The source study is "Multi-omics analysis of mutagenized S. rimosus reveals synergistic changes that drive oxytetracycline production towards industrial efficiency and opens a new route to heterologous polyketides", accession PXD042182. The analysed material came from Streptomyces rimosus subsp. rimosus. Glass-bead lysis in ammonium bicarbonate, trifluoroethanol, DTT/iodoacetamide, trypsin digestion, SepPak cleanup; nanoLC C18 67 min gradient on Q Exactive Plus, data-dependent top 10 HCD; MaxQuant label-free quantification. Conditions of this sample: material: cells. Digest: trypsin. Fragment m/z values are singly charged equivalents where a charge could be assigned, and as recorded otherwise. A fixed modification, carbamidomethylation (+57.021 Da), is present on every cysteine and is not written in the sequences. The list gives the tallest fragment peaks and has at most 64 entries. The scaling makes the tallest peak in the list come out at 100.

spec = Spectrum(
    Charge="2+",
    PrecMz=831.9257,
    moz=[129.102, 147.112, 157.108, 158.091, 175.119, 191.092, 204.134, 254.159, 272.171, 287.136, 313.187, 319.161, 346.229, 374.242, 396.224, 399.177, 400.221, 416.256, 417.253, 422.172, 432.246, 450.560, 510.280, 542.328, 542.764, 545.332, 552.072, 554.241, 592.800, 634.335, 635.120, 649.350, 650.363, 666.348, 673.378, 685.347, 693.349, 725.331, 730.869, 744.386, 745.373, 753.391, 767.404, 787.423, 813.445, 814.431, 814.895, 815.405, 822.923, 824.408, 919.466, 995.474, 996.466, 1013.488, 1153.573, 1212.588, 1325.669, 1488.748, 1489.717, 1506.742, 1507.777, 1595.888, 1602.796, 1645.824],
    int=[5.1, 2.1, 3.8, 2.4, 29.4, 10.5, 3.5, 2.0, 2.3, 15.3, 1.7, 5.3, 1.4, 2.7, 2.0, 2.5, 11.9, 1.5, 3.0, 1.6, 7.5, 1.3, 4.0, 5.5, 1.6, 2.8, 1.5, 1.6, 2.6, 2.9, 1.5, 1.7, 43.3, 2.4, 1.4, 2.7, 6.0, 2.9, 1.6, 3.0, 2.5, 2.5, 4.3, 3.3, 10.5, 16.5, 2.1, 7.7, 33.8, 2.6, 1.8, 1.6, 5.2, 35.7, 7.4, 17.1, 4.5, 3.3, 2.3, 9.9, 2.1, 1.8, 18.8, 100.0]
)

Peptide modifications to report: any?
No, none.

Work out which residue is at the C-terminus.
It is arginine (R).

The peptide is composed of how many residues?
The peptide has 14 residues.

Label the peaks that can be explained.
157.108 → y(1)-H2O+
158.091 → y(1)-NH3+
175.119 → y(1)+
254.159 → b(2)+
313.187 → internal AQL
510.280 → b(4)+
542.764 → b(10)++
650.363 → y(5)+
744.386 → b(6)+
745.373 → y(13)-NH3++
822.923 → prec-H2O++
919.466 → y(8)+
995.474 → b(9)-H2O+
996.466 → b(9)-NH3+
1013.488 → b(9)+
1153.573 → y(10)+
1212.588 → b(11)+
1325.669 → b(12)+
1488.748 → b(13)+
1489.717 → y(13)-NH3+
1506.742 → y(13)+

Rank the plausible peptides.
RPQQPHGPDAQLYR
ID confidence: very high

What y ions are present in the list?
y1, y5, y8, y10 and y13.

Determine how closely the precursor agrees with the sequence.
We calculate m/z 831.9266, so the error is -1.1 ppm.

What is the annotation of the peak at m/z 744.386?
The identity of the m/z 744.386 peak is b(6)+: the first 6 residues (RPQQPH), charge 1+.